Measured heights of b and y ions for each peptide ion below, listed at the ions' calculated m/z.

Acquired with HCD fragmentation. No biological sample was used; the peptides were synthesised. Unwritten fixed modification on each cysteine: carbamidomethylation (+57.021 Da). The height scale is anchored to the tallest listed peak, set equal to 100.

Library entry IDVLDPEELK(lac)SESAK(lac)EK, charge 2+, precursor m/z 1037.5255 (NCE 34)
147.113|12 = y1+
229.118|65 = b2+
276.155|7 = y2+
328.187|83 = b3+
476.271|17 = y3+
547.309|12 = y4+
556.298|8 = b5+
634.341|31 = y5+
711.354|6 = y11++
759.880|24 = y12++
763.383|17 = y6+
817.394|8 = y13++
850.415|64 = y7+
1050.531|42 = y8+
1163.615|32 = y9+
1292.658|22 = y10+
1421.701|9 = y11+
1518.753|100 = y12+
1633.780|24 = y13+

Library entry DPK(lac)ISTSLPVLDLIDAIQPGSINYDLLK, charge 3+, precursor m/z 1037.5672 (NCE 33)
147.113|8 = y1+
213.087|1 = b2+
260.197|7 = y2+
373.281|8 = y3+
413.203|71 = b3+
457.745|3 = b8++
488.308|10 = y4+
506.271|23 = b9++
526.287|39 = b4+
555.806|9 = b10++
560.306|6 = y10++
612.348|5 = b11++
613.319|14 = b5+
651.371|7 = y5+
669.861|3 = b12++
714.367|5 = b6+
726.403|5 = b13++
765.414|15 = y6+
782.945|1 = b14++
801.399|12 = b7+
914.483|35 = b8+
965.530|6 = y8+
1011.536|2 = b9+
1022.552|13 = y9+
1110.604|10 = b10+
1119.604|100 = y10+
1223.688|3 = b11+
1247.663|6 = y11+
1338.715|8 = b12+
1360.747|6 = y12+
1431.784|3 = y13+
1451.799|2 = b13+
1546.811|5 = y14+
1659.895|1 = y15+

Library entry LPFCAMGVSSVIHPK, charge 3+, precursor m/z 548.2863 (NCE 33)
147.113|6 = y1+
191.116|1 = y3++
211.144|8 = b2+
244.166|71 = y2+
247.658|1 = y4++
297.192|7 = y5++
340.708|7 = y6++
358.213|3 = b3+
381.224|33 = y3+
384.224|12 = y7++
462.269|1 = y9++
494.309|54 = y4+
518.243|12 = b4+
589.280|36 = b5+
593.377|33 = y5+
643.323|2 = y12++
680.409|52 = y6+
700.347|1 = b13++
720.321|12 = b6+
767.441|100 = y7+
777.342|69 = b7+
866.509|5 = y8+
876.411|14 = b8+
923.531|13 = y9+
963.443|2 = b9+
1050.475|2 = b10+
1054.571|5 = y10+
1125.609|4 = y11+
1285.639|2 = y12+